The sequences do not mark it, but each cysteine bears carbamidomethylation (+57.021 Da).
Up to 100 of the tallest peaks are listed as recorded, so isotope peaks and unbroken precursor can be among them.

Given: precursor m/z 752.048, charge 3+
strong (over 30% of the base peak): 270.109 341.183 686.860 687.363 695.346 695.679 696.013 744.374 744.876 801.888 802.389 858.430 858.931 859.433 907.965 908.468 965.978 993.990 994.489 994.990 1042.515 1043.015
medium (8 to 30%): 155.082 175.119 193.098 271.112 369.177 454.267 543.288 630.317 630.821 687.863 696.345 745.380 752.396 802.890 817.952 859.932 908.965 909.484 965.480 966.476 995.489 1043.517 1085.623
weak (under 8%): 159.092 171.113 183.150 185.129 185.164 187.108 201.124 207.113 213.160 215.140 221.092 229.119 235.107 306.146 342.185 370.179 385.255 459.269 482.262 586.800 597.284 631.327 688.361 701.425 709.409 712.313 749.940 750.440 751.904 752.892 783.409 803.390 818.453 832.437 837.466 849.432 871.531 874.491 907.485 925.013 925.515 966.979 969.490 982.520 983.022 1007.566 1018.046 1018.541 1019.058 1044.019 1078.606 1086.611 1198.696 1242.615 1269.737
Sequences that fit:
1. GLPGDVLDDLSWWTRPAAER | 99%
Calculated monoisotopic mass: 2253.1178 Da | Cleavages seen: 12 of 19
Fragment assignments:
m/z 155.08: int. PG
m/z 159.09: immonium W
m/z 171.11: b2
m/z 175.12: y1
m/z 185.16: int. VL-CO
m/z 201.12: int. LS
m/z 213.16: int. VL
m/z 229.12: int. LD
m/z 270.11: int. PGD
m/z 271.11: int. PGD M+1
m/z 369.18: int. PGDV
m/z 370.18: int. PGDV M+1
m/z 482.26: int. PGDVL
m/z 543.29: y5
m/z 586.80: y9 2+
m/z 630.32: y10 2+
m/z 630.82: y10 2+ M+1
m/z 631.33: y10 2+ M+2
m/z 686.86: y11 2+
m/z 687.36: y11 2+ M+1
m/z 687.86: y11 2+ M+2
m/z 688.36: y11 2+ M+3
m/z 695.35: y18 3+
m/z 695.68: y18 3+ M+1
m/z 696.01: y18 3+ M+2
m/z 696.35: y18 3+ M+3
m/z 744.37: y12 2+
m/z 744.88: y12 2+ M+1
m/z 745.38: y12 2+ M+2
m/z 783.41: y7-NH3
m/z 801.89: y13 2+
m/z 802.39: y13 2+ M+1
m/z 802.89: y13 2+ M+2
m/z 803.39: y13 2+ M+3
m/z 849.43: y14-H2O 2+
m/z 858.43: y14 2+
m/z 858.93: y14 2+ M+1
m/z 859.43: y14 2+ M+2
m/z 859.93: y14 2+ M+3
m/z 907.97: y15 2+
m/z 908.47: y15 2+ M+1
m/z 908.97: y15 2+ M+2
m/z 965.48: y16 2+
m/z 965.98: y16 2+ M+1
m/z 966.48: y16 2+ M+2
m/z 966.98: y16 2+ M+3
m/z 969.49: y8-NH3
m/z 993.99: y17 2+
m/z 994.49: y17 2+ M+1
m/z 994.99: y17 2+ M+2
m/z 995.49: y17 2+ M+3
m/z 1042.52: y18 2+
m/z 1043.02: y18 2+ M+1
m/z 1043.52: y18 2+ M+2
m/z 1044.02: y18 2+ M+3
m/z 1242.62: y10-NH3

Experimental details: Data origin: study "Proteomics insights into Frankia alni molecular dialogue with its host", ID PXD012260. Biological source: Frankia alni ACN14a. Sample conditions: strain: ACN14a. Cleavage enzyme: trypsin. Source instrument: Q Exactive.